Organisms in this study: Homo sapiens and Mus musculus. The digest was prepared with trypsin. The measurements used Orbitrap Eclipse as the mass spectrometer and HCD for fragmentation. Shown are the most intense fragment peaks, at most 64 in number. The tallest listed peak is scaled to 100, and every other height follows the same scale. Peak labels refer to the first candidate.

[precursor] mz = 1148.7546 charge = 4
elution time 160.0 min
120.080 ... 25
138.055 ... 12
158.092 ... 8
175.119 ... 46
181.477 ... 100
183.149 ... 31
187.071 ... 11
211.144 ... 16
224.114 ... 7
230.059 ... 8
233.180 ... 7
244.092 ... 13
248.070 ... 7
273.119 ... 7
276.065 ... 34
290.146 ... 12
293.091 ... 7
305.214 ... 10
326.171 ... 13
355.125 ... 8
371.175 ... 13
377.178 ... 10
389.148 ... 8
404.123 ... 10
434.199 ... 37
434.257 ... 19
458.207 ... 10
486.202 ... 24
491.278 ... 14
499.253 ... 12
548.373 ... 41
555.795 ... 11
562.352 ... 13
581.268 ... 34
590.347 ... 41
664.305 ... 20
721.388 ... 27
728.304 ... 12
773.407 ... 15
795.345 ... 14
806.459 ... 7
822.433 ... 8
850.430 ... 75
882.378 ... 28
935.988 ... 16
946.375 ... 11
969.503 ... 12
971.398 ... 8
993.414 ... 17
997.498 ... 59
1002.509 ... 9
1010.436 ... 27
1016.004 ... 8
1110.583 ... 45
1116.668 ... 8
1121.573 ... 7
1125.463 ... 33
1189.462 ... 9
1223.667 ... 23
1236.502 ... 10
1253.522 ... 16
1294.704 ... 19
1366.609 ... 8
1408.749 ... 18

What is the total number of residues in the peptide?
Residue count: 37.

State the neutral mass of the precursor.
Neutral mass: 4590.989 Da; formula: (m/z − 1.00728) × 4.

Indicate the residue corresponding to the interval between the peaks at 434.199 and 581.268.
The separation is 147.069, consistent with phenylalanine (F) at residue mass 147.068.

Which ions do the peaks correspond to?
{"120.080": "immonium F", "158.092": "y(1)-NH3", "175.119": "y(1)", "183.149": "internal-PL-CO", "187.071": "internal-GE", "211.144": "internal-PL", "244.092": "internal-DQ", "248.070": "internal-DC[Carbamidomethyl]-CO", "273.119": "y(2)-NH3", "276.065": "internal-DC[Carbamidomethyl]", "290.146": "y(2)", "305.214": "cleaved tag", "326.171": "internal-PLD", "371.175": "internal-C[Carbamidomethyl]PI", "377.178": "y(3)", "389.148": "internal-LDC[Carbamidomethyl]", "404.123": "internal-C[Carbamidomethyl]DQ", "434.199": "y(4)", "434.257": "b(1)", "486.202": "internal-PLDC[Carbamidomethyl]", "491.278": "b(2)", "562.352": "a(3)", "581.268": "y(5)", "590.347": "b(3)", "664.305": "y(6)-CH4SO", "721.388": "b(4)", "728.304": "y(6)", "773.407": "b(11)++", "795.345": "y(7)-CH4SO", "822.433": "a(5)", "850.430": "b(5)", "882.378": "y(8)-CH4SO", "935.988": "b(14)++", "946.375": "y(8)", "969.503": "a(6)", "997.498": "b(6)", "1010.436": "y(9)-CH4SO", "1016.004": "b(15)++", "1110.583": "b(7)", "1125.463": "y(10)-CH4SO", "1189.462": "y(10)", "1223.667": "b(8)", "1253.522": "y(11)-CH4SO", "1294.704": "b(9)", "1366.609": "y(12)-CH4SO", "1408.749": "b(10)"}

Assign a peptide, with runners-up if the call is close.
1. [TMTpro]-EGVMEFLLANHPLDC[Carbamidomethyl]PIC[Carbamidomethyl]DQGGEC[Carbamidomethyl]DLQDQSMM[Oxidation]FGSDR, probability 90%
2. [TMTpro]-EGVMEFLLANHPLDC[Carbamidomethyl]PIC[Carbamidomethyl]DQGGEC[Carbamidomethyl]DLQDQSM[Oxidation]MFGSDR, probability 5%
Localization is not certain.

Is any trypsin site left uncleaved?
No.

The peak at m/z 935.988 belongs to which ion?
mz=935.988; ion=b(14)++; description=the first 14 residues (EGVMEFLLANHPLD), charge 2+